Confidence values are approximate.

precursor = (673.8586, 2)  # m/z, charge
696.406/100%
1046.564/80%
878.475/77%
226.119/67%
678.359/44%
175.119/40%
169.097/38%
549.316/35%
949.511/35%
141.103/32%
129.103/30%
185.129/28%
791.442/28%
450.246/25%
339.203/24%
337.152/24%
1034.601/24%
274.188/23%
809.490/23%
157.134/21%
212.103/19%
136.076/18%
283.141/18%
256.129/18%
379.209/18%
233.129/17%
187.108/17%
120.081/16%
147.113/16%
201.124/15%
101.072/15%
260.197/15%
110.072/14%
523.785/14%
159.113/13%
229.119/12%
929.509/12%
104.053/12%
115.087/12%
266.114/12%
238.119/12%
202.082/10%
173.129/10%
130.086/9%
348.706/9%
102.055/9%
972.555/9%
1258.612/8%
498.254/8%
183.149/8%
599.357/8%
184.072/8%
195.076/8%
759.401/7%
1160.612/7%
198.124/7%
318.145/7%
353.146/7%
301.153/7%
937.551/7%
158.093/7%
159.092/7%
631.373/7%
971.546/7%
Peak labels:
E immonium	102.055
F immonium	120.081
y1-NH3	158.093
a2	159.113
b2-H2O	169.097
int. SL-CO	173.129
y1	175.119
int. SN-H2O	184.072
b2	187.108
int. SL	201.124
int. SN	202.082
int. NP	212.103
int. EV	229.119
int. PAS-H2O	238.119
int. PAS	256.129
b3-H2O	283.141
b3	301.153
y3	379.209
y4	450.246
int. PASLE	498.254
y10 2+	523.785
y5	549.316
y6	678.359
y7	791.442
y8	878.475
y9	949.511
y10	1046.564
y11	1160.612
Putative IDs: {"VSNPASLEVAGFR": "99%"}
Calculated mass: 1345.6990 Da; Error: +2.7 ppm; Explained intensity: 49%; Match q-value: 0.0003; Organism: Nitrospira moscoviensis
Probably mixed in: LAEPQLPPEVVR, charge 2, m/z 674.39; its peaks: b2 185.129, y2 274.188, y5 599.357, y6 696.406, y7 809.490, y8 937.551, y9 1034.601

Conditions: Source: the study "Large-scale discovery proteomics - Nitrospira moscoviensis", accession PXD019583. The sample comes from Nitrospira moscoviensis. Sample details: strain: M-1; genome: NZ_CP011801.1; material: cells; medium: NOB mineral salts medium with nitrite; setting: membrane bioreactor, steady state; extract: membrane protein fraction (DDM solubilised). The proteins were cleaved with trypsin. Acquired on Q Exactive.